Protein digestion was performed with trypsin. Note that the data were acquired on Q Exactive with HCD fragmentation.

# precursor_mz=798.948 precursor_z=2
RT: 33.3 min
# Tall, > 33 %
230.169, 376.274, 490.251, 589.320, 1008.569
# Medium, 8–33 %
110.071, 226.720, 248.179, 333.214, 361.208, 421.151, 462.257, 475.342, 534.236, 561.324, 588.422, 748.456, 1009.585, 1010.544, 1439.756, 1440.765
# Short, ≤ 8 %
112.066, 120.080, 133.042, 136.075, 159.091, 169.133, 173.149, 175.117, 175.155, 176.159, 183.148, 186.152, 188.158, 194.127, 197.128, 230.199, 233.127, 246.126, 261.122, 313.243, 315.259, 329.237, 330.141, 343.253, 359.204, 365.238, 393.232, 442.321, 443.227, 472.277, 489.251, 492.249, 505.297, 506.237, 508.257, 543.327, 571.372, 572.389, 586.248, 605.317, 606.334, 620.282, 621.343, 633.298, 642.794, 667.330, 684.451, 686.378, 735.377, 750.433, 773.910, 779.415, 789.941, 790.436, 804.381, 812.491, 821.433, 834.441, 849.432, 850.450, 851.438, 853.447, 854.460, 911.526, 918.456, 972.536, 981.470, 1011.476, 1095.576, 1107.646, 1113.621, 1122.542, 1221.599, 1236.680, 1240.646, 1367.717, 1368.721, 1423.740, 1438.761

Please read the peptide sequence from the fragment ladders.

The precursor at m/z 798.948, charge 2+, has a neutral mass of 1595.881 Da.

Beginning at water plus a proton (19.018), read the y ions from the C-terminus:
y1 376.274: +357.256 = K(+229.16)
y2 475.342: +99.068 = V
y3 588.422: +113.080 = L/I
y4 748.456: +160.034 = C(+57.02)
y5 911.526: +163.070 = Y
y6 1008.569: +97.043 = P
y7 1107.646: +99.077 = V
y8 1236.680: +129.034 = E
Subtract the last y ion from the whole peptide (MH+): 360.21 = M with the terminal +229.16

b series from the N-terminal end, starting value H+ (1.007):
b1 361.208: +360.201 = M with the terminal +229.16
b2 490.251: +129.043 = E
b3 589.320: +99.069 = V
b4 686.378: +97.058 = P
b5 849.432: +163.054 = Y
b7 1122.542: +273.110 = maybe C(+57.02) + L/I, or S + W; order not shown
b8 1221.599: +99.057 = V
From the final b ion to the full peptide (MH+, water subtracted): 357.28 = K(+229.16)

(+229.16)-MEVPYC(+57.02)IVK(+229.16) is the matched peptide, and its calculated mass is 1595.882 Da. Caveat: nothing in these steps tells L from I.

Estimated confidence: firm
Explained peaks:
- 133.042: immonium C(cam)
- 136.075: immonium Y
- 169.133: internal VP-CO
- 197.128: internal VP
- 230.169: intact tag
- 233.127: internal PY-CO
- 261.122: internal PY
- 333.214: a1
- 361.208: b1
- 376.274: y1
- 421.151: internal PYC(+57.02)
- 462.257: a2
- 475.342: y2
- 490.251: b2
- 534.236: internal PYC(+57.02)I
- 561.324: a3
- 588.422: y3
- 589.320: b3
- 633.298: internal PYC(+57.02)IV
- 686.378: b4
- 748.456: y4
- 789.941: precursor-H2O^2
- 790.436: precursor-NH3^2
- 821.433: a5
- 849.432: b5
- 850.450: b5+i
- 911.526: y5
- 1008.569: y6
- 1009.585: y6+i
- 1107.646: y7
- 1122.542: b7
- 1221.599: b8
- 1236.680: y8